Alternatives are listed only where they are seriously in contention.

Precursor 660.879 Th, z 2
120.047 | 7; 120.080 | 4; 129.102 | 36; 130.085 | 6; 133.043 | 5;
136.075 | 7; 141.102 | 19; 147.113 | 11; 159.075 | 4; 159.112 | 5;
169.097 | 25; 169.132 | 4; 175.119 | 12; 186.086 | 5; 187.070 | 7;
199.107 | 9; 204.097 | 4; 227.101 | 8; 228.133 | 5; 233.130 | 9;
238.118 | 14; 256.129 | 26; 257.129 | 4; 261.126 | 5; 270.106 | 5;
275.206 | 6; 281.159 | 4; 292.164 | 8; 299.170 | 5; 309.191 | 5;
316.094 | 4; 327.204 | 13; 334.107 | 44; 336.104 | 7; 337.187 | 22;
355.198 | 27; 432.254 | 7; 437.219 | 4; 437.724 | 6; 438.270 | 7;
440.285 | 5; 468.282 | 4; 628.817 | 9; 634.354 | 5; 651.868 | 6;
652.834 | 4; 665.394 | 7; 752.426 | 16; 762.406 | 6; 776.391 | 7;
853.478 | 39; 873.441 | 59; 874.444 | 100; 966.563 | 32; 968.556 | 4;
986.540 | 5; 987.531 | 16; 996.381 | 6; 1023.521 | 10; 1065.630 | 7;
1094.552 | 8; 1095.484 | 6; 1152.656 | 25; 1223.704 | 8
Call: PASVITSGGIYKK [confident]
Modifications: none | Matched intensity: 46% | Bonds covered: 10 of 12 | Residues whose order the peaks leave open: G8-I10
Ion assignments:
- y8, 853.478
- y1-H2O, 129.102
- y9, 966.563
- b4, 355.198
- b3, 256.129
- y11, 1152.656
- b2, 169.097
- b4-H2O, 337.187
- a2, 141.102
- y7, 752.426
- b3-H2O, 238.118
- a4, 327.204
- y1, 147.113
- y12, 1223.704
- y3, 438.270
- y6, 665.394
- y10, 1065.630
- immonium Y, 136.075
- y1-NH3, 130.085
- prec-H2O 2+, 651.868
- y2, 275.206
- a3, 228.133
- a5, 440.285
- b5, 468.282

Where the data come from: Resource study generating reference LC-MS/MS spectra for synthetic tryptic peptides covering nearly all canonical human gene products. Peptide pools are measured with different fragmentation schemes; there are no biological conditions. Conditions of this sample: run type: standard. Fragmentation used: HCD. No biological sample was used; the peptides were synthesised.